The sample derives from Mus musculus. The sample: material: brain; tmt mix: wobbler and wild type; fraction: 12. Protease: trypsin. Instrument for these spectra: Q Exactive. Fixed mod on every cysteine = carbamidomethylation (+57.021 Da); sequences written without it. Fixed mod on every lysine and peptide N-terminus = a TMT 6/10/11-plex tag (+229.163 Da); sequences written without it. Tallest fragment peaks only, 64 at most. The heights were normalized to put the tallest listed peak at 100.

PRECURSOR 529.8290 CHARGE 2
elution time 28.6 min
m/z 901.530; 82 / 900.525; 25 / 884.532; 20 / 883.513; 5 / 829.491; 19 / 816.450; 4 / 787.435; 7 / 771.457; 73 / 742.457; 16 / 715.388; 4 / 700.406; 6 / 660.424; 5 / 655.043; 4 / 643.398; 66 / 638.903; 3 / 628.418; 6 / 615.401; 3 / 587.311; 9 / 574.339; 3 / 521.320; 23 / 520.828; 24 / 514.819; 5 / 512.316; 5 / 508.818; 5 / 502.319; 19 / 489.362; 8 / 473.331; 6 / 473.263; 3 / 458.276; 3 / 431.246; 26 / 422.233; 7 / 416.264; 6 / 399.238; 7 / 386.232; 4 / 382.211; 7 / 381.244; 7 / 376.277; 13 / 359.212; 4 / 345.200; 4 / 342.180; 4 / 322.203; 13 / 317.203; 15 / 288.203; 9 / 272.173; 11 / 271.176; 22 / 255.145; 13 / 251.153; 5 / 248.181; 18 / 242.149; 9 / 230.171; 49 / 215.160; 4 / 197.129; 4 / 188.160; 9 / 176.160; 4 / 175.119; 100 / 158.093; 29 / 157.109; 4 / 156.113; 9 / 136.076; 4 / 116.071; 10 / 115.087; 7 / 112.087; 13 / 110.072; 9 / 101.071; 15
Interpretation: SNVLQLR (prob. 0.90)
Chemical formula: C43[13C]4H84N13[15N]O13 | Theoretical neutral mass: 1057.6447 Da | Precursor error: -1.2 ppm | Explained intensity: 57% | Backbone bonds with an ion: 5 of 6 | Protein match: Neuronal pentraxin-1 (Nptx1, Q62443) | Protein positions: 56-62 | Taxon: Mus musculus | Measured neutral mass: 1057.643 Da
Peak annotations: 101.07 immonium Q, 112.09 immonium R-NH3, 157.11 y1-H2O, 158.09 y1-NH3, 175.12 y1, 230.17 whole tag, 242.15 int. LQ, 271.18 y2-NH3, 288.20 y2, 317.20 b1, 399.24 y3-NH3, 416.26 y3, 431.25 b2, 502.32 a3, 512.32 y4-NH3, 520.83 p-H2O 2+, 521.32 p-NH3 2+, 615.40 a4, 628.42 y5, 643.40 b4, 742.46 y6, 771.46 b5